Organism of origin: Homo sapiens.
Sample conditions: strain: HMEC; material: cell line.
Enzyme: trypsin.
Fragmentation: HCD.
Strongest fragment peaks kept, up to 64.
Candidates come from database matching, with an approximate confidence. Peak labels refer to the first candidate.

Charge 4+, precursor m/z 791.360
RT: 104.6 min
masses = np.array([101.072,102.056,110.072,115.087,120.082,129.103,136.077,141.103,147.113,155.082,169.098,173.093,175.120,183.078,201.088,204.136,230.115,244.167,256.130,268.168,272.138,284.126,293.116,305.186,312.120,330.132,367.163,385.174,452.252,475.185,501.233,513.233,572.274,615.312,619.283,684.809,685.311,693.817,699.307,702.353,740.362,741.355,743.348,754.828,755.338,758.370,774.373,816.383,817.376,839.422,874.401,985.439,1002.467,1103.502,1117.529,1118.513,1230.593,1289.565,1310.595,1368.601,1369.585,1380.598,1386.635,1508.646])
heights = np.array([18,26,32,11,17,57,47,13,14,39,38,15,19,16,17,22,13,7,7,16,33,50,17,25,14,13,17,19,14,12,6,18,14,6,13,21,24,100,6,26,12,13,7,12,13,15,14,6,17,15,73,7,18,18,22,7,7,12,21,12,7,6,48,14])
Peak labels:
147.11,y1
204.14,y2
305.19,y3
452.25,y4
615.31,y5
702.35,y6
817.38,y7
874.40,y8
1002.47,y9
1103.50,y10
1289.57,y12
1386.64,y13
693.82,y13^2
743.35,y14^2
201.09,b2
330.13,b3
1380.60,b12
1508.65,b13
754.83,b13^2
129.10,y1-H2O
985.44,y9-NH3
1368.60,y13-H2O
1369.59,y13-NH3
684.81,y13-H2O^2
183.08,b2-H2O
312.12,b3-H2O
475.19,b4-H2O
1118.51,b10-H2O
102.06,a1
173.09,a2
141.10,int. PA-CO
155.08,int. PG
169.10,int. PA
230.12,int. TQ
268.17,int. PAV
284.13,int. PGE
293.12,int. EY
385.17,int. PGET
501.23,int. KEDQ
513.23,int. PGETQ
101.07,Q immonium
120.08,F immonium
136.08,Y immonium
685.31,y13-H2O^2+i
What it could be:
  EAEYEESVAKEDQPAVPGETQGDSYFTGK at M+1, 0.90
Formula: C136H201N33O54 | Protein match: WD repeat-containing protein 3 (WDR3, Q9UNX4) | Protein positions: 720-748 | Species: Homo sapiens | Precursor neutral mass: 3161.411 Da (M+1 peak) | Residues whose order the peaks leave open: E1-A2, Y4-D12, P14-A15, G18-E19